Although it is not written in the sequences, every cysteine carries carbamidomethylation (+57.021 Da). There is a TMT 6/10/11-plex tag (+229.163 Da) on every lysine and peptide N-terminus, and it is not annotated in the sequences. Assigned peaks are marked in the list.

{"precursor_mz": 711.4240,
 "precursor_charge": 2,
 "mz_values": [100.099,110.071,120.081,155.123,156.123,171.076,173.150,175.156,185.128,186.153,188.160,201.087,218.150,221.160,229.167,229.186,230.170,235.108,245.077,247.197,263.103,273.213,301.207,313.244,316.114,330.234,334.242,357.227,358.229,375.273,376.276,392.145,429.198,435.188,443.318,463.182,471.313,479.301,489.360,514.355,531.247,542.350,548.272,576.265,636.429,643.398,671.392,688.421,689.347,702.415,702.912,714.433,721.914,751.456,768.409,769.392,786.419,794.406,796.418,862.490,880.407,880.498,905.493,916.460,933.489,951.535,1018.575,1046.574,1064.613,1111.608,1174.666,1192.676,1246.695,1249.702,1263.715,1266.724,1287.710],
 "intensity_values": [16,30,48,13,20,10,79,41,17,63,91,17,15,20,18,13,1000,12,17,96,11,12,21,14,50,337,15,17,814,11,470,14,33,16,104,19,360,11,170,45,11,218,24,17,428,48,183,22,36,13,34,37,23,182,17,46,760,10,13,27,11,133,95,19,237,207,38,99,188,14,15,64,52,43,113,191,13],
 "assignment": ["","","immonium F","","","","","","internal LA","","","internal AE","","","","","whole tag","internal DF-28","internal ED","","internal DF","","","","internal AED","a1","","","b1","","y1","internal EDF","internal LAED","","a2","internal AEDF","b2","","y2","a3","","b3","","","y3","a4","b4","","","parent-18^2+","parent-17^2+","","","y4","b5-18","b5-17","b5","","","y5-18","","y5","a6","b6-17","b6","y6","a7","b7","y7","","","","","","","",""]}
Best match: QLAEDFLK - 99%
Molecular formula: C60[13C]8H110N12[15N]2O18 | Share of listed intensity explained: 83% | Bond coverage: 7 of 7 | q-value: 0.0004 | From protein: Probable ATP-dependent RNA helicase DDX5 (DDX5, P17844) | Species: Homo sapiens | Residues whose order the peaks leave open: none

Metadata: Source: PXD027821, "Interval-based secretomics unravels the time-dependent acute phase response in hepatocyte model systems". Sampled organism(s): Homo sapiens. Secretomes dried, processed by SP3, digested with trypsin/LysC, TMT-labelled, pooled, high-pH reversed-phase fractionated into 8 fractions; nanoLC C18 50 cm, DDA on Q Exactive Plus or Orbitrap Fusion Lumos. Digestion protease: trypsin.